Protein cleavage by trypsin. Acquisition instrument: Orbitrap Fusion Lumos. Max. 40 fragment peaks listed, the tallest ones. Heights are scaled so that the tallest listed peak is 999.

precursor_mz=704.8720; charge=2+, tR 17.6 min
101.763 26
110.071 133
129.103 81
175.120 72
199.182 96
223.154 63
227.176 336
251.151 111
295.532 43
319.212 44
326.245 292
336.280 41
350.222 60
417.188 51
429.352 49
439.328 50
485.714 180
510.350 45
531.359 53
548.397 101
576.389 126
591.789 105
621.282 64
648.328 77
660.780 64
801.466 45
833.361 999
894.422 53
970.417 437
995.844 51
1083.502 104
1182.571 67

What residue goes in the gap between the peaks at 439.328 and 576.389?
The observed gap, 137.061, agrees with the residue mass of histidine (H), 137.059.

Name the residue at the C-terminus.
R, that is, arginine.

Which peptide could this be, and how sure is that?
LLVIHPDC(+57.02)QSAR, 99%

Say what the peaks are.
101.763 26 unassigned
110.071 133 imm. H
129.103 81 unassigned
175.120 72 y1+
199.182 96 a2+
223.154 63 int. IH-CO
227.176 336 b2+
251.151 111 int. IH
295.532 43 unassigned
319.212 44 unassigned
326.245 292 b3+
336.280 41 unassigned
350.222 60 int. VIH
417.188 51 y7++
429.352 49 unassigned
439.328 50 b4+
485.714 180 y8++
510.350 45 unassigned
531.359 53 unassigned
548.397 101 a5+
576.389 126 b5+
591.789 105 y10++
621.282 64 y5+
648.328 77 y11++
660.780 64 unassigned
801.466 45 unassigned
833.361 999 y7+
894.422 53 unassigned
970.417 437 y8+
995.844 51 unassigned
1083.502 104 y9+
1182.571 67 y10+

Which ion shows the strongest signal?
m/z 833.361 is identified as y7+, representing the last 7 residues (PDCQSAR), charge 1+.